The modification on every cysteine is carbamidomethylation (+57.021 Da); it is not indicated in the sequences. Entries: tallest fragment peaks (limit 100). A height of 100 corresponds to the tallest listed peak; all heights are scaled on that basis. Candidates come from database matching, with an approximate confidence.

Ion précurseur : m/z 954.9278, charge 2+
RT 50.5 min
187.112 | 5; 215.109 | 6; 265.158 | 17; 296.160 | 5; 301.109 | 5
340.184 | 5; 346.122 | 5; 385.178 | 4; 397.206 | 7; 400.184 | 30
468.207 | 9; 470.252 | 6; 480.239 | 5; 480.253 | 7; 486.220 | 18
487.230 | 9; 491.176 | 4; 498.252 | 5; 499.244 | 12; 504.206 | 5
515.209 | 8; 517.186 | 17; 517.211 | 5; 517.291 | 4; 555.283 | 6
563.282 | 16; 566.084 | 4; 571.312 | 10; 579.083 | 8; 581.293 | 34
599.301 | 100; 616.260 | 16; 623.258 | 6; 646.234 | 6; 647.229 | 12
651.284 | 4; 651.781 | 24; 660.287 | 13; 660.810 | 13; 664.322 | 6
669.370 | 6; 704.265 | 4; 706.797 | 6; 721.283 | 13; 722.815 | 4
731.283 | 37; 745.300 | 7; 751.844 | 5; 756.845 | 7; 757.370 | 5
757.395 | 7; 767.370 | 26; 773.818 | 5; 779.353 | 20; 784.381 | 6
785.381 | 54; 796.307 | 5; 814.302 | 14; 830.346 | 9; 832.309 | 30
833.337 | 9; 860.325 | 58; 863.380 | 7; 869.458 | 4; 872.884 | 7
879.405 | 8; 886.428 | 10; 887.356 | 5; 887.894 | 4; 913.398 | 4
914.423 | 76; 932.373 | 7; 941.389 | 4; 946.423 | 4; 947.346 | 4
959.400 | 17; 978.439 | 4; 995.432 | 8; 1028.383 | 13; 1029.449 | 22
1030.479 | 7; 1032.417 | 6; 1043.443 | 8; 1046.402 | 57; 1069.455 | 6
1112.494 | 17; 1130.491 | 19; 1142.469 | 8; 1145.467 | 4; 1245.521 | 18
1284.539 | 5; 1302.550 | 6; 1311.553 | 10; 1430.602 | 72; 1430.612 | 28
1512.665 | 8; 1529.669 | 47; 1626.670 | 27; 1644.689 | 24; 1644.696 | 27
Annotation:
ion	m/z
b6	599.30
b8	914.42
b13	1430.60
b7	785.38
b14	1529.67
b6-H2O	581.29
DGQV internal	400.18
b15	1644.70
b7-H2O	767.37
b9	1029.45
y7	779.35
b10	1130.49
b5	486.22
b11	1245.52
b10-H2O	1112.49
a8	886.43
b5-H2O	468.21
y9	995.43
GPEI internal	397.21
y8-NH3	863.38
b12	1302.55
y6	664.32
PEI internal	340.18
b12-H2O	1284.54
EDT internal	346.12
Proposed sequence: TTGPEIWEDTDGQVDVF
Confidence: 99%
Theoretical neutral mass: 1907.8425 Da; Precursor mass error: -0.8 ppm; Bond coverage: 11 of 16; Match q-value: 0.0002; Protein match: Cysteine synthase A (cysK, P0ABK6); Position in protein: 156-172; Species: Escherichia coli; Stretches of unproven order: T1-E5, V16-F17

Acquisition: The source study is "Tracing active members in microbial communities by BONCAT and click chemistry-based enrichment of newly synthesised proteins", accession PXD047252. Species listed for the study: Saccharomyces cerevisiae and Escherichia coli str. K-12 substr. W3110. Experimental condition: extract: newly synthesised protein eluate (amino acid-blocked streptavidin beads). Digest: trypsin. Acquired on Bruker Daltonics timsTOF series.